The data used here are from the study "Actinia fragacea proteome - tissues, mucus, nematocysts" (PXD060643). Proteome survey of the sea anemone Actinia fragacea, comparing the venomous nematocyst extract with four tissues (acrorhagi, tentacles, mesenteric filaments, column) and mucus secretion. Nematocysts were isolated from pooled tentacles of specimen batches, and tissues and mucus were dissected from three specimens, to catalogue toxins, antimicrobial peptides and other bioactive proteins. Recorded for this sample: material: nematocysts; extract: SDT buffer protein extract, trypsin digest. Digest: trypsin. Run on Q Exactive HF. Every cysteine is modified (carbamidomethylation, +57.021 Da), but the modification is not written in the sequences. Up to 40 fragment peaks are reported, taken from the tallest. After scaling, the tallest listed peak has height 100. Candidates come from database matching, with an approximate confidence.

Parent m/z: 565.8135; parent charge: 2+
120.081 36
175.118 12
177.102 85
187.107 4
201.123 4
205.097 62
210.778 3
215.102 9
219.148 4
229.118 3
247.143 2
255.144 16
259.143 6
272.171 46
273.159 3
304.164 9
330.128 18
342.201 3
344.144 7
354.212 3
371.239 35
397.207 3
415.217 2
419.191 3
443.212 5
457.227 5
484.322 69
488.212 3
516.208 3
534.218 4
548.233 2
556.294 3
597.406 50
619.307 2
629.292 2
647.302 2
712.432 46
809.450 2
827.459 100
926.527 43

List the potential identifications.
#1 GFVDDIIVPR	0.99

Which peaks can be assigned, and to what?
827.459 (y7); 177.102 (a2); 484.322 (y4); 205.097 (b2); 597.406 (y5); 272.171 (y2); 712.432 (y6); 926.527 (y8); 120.081 (F immonium); 371.239 (y3); 330.128 (internal-VDD); 255.144 (y2-NH3); 175.118 (y1); 304.164 (b3); 215.102 (internal-VD); 344.144 (internal-DDI); 457.227 (internal-DDII); 443.212 (internal-VDDI); 534.218 (b5); 187.107 (internal-VD-CO); 219.148 (internal-FV-CO); 201.123 (internal-DI-CO); 354.212 (y3-NH3); 419.191 (b4); 229.118 (internal-DI); 516.208 (b5-H2O); 342.201 (internal-DII); 619.307 (a6); 629.292 (b6-H2O); 647.302 (b6); 809.450 (y7-H2O); 247.143 (internal-FV)

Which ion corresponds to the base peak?
The signal at m/z 827.459 corresponds to y7, namely the last 7 residues (DDIIVPR), charge 1+.

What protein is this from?
Propionyl-CoA carboxylase beta chain, mitochondrial (LOC116286817, A0A6P8H929, Actinia tenebrosa), residues 447 to 456.

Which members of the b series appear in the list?
b2, b3, b4, b5 and b6.

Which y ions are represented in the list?
y1, y2, y3, y4, y5, y6, y7 and y8.